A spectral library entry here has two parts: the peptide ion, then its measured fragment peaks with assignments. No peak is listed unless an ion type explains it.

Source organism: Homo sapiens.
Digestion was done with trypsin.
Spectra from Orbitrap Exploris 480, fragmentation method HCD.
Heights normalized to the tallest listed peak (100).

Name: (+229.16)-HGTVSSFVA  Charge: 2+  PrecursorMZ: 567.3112
110.071 : 57 <Imm-H>
120.081 : 100 <Imm-F>
189.123 : 10 <y2>
230.170 : 79 <intact tag>
303.682 : 12 <b4-H2O^2>
312.690 : 13 <b4^2>
347.197 : 23 <b5-H2O^2>
356.205 : 14 <b5^2>
367.229 : 8 <b1>
390.714 : 11 <b6-H2O^2>
424.251 : 7 <b2>
507.284 : 9 <b3-H2O>
525.297 : 36 <b3>
624.366 : 20 <b4>
693.389 : 10 <b5-H2O>
711.401 : 11 <b5>
780.420 : 46 <b6-H2O>
798.426 : 25 <b6>
917.508 : 15 <a7>
945.498 : 9 <b7>
ID confidence: confident, 99%

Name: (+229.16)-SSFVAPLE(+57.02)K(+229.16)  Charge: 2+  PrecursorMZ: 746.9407
120.081 : 6 <Imm-F>
230.170 : 100 <intact tag>
289.206 : 3 <a1>
317.204 : 10 <b1>
376.279 : 19 <y1>
404.234 : 12 <b2>
523.306 : 10 <a3>
551.302 : 24 <b3>
562.336 : 5 <y2>
622.376 : 8 <a4>
650.370 : 29 <b4>
693.410 : 3 <a5>
721.408 : 30 <b5>
738.426 : 4 <precursor-NH3^2>
772.478 : 26 <y4>
843.515 : 15 <y5>
931.539 : 5 <b7>
942.594 : 3 <y6>
ID confidence: fairly confident, 90%

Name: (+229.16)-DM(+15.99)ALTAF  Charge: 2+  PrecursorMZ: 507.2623
120.081 : 61 <Imm-F>
166.086 : 48 <y1>
230.170 : 100 <intact tag>
237.124 : 10 <y2>
317.203 : 6 <a1>
345.196 : 9 <b1>
492.232 : 43 <b2>
499.271 : 26 <b3-CH4SO>
535.276 : 19 <a3>
563.269 : 78 <b3>
648.358 : 12 <a4>
676.351 : 20 <b4>
713.405 : 16 <b5-CH4SO>
759.393 : 17 <b5-H2O>
777.399 : 10 <b5>
ID confidence: confident, 99%

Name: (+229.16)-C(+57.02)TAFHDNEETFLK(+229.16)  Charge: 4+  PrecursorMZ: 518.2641
110.071 : 29 <Imm-H>
120.081 : 100 <Imm-F>
230.077 : 2 <int DN>
230.170 : 15 <intact tag>
245.182 : 2 <y2^2>
253.092 : 5 <int HD>
359.120 : 2 <int DNE>
359.248 : 2 <y1-NH3>
367.136 : 2 <int HDN>
376.275 : 93 <y1>
390.201 : 3 <b1>
423.709 : 10 <b5^2>
481.223 : 32 <b6^2>
489.359 : 61 <y2>
491.247 : 6 <b2>
496.180 : 2 <int HDNE>
529.237 : 2 <b7-H2O^2>
529.731 : 4 <b7-NH3^2>
534.290 : 2 <a3>
538.244 : 28 <b7^2>
562.284 : 18 <b3>
593.761 : 3 <b8-H2O^2>
594.255 : 6 <b8-NH3^2>
602.765 : 35 <b8^2>
636.427 : 12 <y3>
658.285 : 2 <b9-H2O^2>
658.776 : 6 <b9-NH3^2>
667.286 : 17 <b9^2>
681.358 : 7 <a4>
708.806 : 14 <b10-H2O^2>
709.352 : 44 <b4>
717.812 : 3 <b10^2>
737.471 : 2 <y4>
818.419 : 3 <a5>
846.410 : 8 <b5>
961.438 : 7 <b6>
ID confidence: confident, 99%